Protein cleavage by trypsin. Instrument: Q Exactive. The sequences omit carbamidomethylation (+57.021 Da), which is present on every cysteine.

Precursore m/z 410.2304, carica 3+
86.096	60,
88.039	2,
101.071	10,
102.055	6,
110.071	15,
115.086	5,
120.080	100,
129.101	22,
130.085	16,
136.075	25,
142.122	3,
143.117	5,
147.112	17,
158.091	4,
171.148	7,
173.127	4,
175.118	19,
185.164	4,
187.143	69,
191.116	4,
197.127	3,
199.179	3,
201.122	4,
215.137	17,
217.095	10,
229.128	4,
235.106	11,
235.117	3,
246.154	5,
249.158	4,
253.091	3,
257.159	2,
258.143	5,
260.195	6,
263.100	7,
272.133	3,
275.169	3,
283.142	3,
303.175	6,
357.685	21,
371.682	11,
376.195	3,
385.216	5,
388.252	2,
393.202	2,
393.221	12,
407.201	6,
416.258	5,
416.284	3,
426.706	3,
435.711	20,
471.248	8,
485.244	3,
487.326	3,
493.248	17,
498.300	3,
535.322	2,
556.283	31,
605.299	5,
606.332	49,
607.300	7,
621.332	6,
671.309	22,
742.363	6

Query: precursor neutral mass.
1227.669 Da; that is (m/z − 1.00728) times 3.

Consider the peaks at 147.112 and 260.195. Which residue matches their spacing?
That is a gap of 113.083, so it matches leucine or isoleucine (L/I) (residue mass 113.084).

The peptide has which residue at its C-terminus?
It is lysine (K).

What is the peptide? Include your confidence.
YLRGDHAGVLK
Match confidence: 0.99
Next best: none

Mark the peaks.
86.096  Imm-L/I
136.075  Imm-Y
129.101  y1-H2O
435.711  b8++
147.112  y1
130.085  y1-NH3
110.071  Imm-H
371.682  b6++
407.201  b7++
260.195  y2
742.363  b6
605.299  b5
249.158  a2
416.284  y4
485.244  b9++
426.706  b8-H2O++
88.039  Imm-D

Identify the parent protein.
Fascin (FSCN1, A0A671WDE7), residues 473 to 483.

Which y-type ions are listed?
y1, y2 and y4.

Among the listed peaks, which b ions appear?
b5, b6, b7, b8 and b9.

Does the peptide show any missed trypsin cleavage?
Missed cleavages: 1; C-terminal to R3.